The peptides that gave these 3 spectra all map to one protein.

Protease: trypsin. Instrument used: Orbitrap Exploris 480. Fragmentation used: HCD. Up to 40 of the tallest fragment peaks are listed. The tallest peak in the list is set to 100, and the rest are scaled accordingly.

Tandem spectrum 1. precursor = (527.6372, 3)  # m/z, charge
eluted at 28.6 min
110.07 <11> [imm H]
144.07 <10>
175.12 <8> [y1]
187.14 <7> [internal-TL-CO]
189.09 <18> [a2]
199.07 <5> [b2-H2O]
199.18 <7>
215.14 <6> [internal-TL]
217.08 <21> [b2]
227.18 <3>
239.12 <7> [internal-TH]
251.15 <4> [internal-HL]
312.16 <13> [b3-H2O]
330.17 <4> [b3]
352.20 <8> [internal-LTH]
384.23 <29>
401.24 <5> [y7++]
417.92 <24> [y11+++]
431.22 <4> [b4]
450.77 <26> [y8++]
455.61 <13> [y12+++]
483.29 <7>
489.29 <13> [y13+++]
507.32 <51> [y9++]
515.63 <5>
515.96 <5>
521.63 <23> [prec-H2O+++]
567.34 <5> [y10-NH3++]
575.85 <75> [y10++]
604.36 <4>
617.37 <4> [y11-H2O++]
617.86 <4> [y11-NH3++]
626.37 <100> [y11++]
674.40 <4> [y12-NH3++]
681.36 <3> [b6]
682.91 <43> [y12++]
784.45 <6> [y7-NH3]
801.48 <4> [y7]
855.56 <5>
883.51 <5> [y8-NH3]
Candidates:
1. DTLTHLVAATINRR (firm, 99%)

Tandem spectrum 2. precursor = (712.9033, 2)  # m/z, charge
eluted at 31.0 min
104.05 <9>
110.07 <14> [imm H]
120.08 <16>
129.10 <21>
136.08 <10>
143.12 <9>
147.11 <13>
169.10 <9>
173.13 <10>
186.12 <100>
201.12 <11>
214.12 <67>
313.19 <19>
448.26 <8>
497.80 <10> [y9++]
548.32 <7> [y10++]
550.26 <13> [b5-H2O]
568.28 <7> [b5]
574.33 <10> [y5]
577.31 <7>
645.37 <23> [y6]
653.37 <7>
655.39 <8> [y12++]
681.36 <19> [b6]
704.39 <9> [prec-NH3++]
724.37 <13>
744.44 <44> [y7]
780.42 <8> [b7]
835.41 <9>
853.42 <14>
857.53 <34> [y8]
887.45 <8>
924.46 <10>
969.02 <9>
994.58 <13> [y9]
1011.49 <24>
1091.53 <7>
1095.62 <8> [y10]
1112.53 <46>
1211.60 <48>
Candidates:
1. DTLTHLVAATINR (firm, 99%)
Likely co-fragmented peptide: NVVTSAEFEAMVK [z=2] - y1 at 147.11; b2 at 214.12; b3 at 313.19; y4 at 448.26; y6 at 724.37; y7 at 853.42; y9 at 1011.49; y10 at 1112.53; y11 at 1211.60

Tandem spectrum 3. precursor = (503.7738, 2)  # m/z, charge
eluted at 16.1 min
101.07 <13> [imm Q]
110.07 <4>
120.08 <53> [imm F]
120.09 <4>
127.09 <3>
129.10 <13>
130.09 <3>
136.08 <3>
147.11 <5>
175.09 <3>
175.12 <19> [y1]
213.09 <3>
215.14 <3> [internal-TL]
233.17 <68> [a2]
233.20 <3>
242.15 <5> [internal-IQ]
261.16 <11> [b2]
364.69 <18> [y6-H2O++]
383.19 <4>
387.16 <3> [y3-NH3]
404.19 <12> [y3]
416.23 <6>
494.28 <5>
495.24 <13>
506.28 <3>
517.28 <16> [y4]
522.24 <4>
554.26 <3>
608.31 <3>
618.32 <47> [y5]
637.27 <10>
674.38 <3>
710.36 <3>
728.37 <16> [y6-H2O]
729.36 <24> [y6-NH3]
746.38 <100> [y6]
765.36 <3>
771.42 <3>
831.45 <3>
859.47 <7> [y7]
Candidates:
1. FIQTLNDR (firm, 99%)

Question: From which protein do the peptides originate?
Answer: Dynamin family protein (C3Y92_19490, A0A4P6HRD0, Solidesulfovibrio carbinolicus).

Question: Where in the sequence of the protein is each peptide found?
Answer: DTLTHLVAATINR (203-215), DTLTHLVAATINRR (203-216), FIQTLNDR (463-470).

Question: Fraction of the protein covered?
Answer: The protein has 500 residues and they cover 22 of them (4%).